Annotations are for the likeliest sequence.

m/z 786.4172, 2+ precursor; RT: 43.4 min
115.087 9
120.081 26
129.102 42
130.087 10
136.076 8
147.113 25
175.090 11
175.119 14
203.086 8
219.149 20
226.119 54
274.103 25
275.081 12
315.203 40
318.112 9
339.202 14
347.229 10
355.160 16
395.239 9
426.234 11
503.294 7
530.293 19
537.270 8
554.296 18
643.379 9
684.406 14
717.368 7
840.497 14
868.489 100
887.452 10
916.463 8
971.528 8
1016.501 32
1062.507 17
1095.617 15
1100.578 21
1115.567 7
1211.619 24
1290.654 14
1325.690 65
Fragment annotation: y(1) +K = 147.11, y(3) +TV = 347.23, y(6) +HTV = 684.41, y(8) +GV = 840.50, y(9) +M = 971.53, y(10) +E = 1100.58, y(12) +PQ = 1325.69, y(1)-H2O = 129.10, y(1)-NH3 = 130.09, y(11)-NH3 = 1211.62, a(2) = 219.15, PQE internal = 355.16, imm F = 120.08
Best match: FVPQEMGVHTVTVK - firm, 99%
PTMs: none
Chemical formula: C71H114N18O20S
Cleavages seen: 7 of 13
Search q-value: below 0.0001
Precursor neutral mass: 1570.820 Da
Order not shown by the fragments: F1-V2, P3-Q4, G7-V8, H9-V11, T12-V13
Likely also present: MADC[Carbamidomethyl]GGLPQISQPAK (2+, m/z 786.88): b(2) = 203.09, y(3) = 315.20, b(3) = 318.11, y(5) = 530.29, y(6) = 643.38, y(8) = 868.49, y(11) = 1095.62

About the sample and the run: Sample species: Ovis aries. Recorded for this sample: material: primary lymphatic muscle cells (cultured); medium: DMEM high glucose with 10% fetal bovine serum; pooling: cells pooled from three sheep by leg of origin. Digestion enzyme: trypsin. Spectra from Q Exactive.